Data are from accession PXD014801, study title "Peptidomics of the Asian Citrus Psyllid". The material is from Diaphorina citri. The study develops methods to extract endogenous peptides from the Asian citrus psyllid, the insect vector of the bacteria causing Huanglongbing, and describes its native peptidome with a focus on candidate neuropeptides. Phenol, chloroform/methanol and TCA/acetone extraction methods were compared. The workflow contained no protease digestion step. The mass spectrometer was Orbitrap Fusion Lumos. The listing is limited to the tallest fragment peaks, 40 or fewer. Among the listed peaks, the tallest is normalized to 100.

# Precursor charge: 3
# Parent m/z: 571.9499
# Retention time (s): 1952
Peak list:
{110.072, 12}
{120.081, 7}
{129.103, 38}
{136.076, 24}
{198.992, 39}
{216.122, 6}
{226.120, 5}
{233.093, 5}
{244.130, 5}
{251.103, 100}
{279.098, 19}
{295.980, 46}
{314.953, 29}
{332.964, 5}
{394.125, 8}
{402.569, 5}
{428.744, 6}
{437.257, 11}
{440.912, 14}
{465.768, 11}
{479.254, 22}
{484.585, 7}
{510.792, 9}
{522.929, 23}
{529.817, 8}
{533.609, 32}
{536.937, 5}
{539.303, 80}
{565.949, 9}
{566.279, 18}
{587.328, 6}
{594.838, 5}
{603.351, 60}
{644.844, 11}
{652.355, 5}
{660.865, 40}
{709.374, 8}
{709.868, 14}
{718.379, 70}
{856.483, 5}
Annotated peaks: 437.257 y7++ | 510.792 y8++ +F | 539.303 y9++ +G | 603.351 y10++ +K | 660.865 y11++ +D | 440.912 y11+++ | 718.379 y12++ +D | 479.254 y12+++ | 533.609 y13+++ +Y | 279.098 b2 +DY | 394.125 b3 +D | 856.483 y7-NH3 | 428.744 y7-NH3++ | 594.838 y10-NH3++ | 652.355 y11-NH3++ | 709.374 y12-H2O++ | 709.868 y12-NH3++ | 251.103 a2 | 565.949 p-H2O+++ | 566.279 p-NH3+++ | 244.130 internal DK | 120.081 imm F | 136.076 imm Y
Top candidate: DYDDKGFPLGQRRF
How sure: fairly high
Close rivals: none in contention
Mods: none | Chemical formula: C77H112N22O23 | Monoisotopic mass: 1712.8271 Da | Mass error: +0.5 ppm | Backbone bonds with an ion: 7 of 13 | From protein: Endocuticle structural glycoprotein SgAbd-2-like (LOC103514153, A0A1S3DGD9) | Location: 133-146 | Taxon: Diaphorina citri